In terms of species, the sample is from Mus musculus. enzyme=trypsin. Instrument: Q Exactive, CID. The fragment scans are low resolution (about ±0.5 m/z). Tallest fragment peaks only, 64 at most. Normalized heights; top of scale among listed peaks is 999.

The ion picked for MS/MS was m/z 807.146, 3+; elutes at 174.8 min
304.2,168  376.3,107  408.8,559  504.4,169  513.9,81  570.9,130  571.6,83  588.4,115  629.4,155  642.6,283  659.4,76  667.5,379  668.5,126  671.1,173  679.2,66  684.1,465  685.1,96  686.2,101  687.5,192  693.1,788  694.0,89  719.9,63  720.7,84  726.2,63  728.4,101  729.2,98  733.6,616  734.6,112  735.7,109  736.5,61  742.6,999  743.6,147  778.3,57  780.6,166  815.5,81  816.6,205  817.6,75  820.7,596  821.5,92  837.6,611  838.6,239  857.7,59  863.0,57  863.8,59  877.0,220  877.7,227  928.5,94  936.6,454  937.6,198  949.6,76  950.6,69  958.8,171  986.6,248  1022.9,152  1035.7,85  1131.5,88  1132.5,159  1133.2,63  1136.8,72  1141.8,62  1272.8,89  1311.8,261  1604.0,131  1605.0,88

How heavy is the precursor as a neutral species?
Take the m/z, subtract 1.00728, multiply what remains by 3, and you get 2418.416 Da.

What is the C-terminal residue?
K, that is, lysine.

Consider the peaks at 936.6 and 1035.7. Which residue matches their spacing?
Gap: 99.1 | Match: valine (V) | Residue mass: 99.1

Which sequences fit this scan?
(+229.16)-NK(+229.16)DPLNE(+14.02)TVVGLYQK(+229.16) (prob. 0.90)

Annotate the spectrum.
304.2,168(none)  376.3,107(y1)  408.8,559(b3++)  504.4,169(y2)  513.9,81(b5++)  570.9,130(b6++)  571.6,83(none)  588.4,115(none)  629.4,155(none)  642.6,283(b7++)  659.4,76(none)  667.5,379(y3)  668.5,126(y3 iso1)  671.1,173(none)  679.2,66(none)  684.1,465(b8-H2O++)  685.1,96(none)  686.2,101(none)  687.5,192(none)  693.1,788(b8++ or y14+++)  694.0,89(none)  719.9,63(none)  720.7,84(none)  726.2,63(none)  728.4,101(none)  729.2,98(none)  733.6,616(b9-H2O++)  734.6,112(none)  735.7,109(none)  736.5,61(none)  742.6,999(b9++)  743.6,147(none)  778.3,57(none)  780.6,166(y4)  815.5,81(none)  816.6,205(b3)  817.6,75(b3 iso1)  820.7,596(b11++)  821.5,92(none)  837.6,611(y5)  838.6,239(y5 iso1)  857.7,59(none)  863.0,57(none)  863.8,59(none)  877.0,220(b12++)  877.7,227(none)  928.5,94(none)  936.6,454(y6)  937.6,198(y6 iso1)  949.6,76(b13-H2O++)  950.6,69(none)  958.8,171(b13++)  986.6,248(none)  1022.9,152(b14++)  1035.7,85(y7)  1131.5,88(none)  1132.5,159(none)  1133.2,63(none)  1136.8,72(y8)  1141.8,62(none)  1272.8,89(none)  1311.8,261(none)  1604.0,131(y12)  1605.0,88(y12 iso1)

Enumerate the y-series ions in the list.
y1, y2, y3, y4, y5, y6, y7, y8 and y12.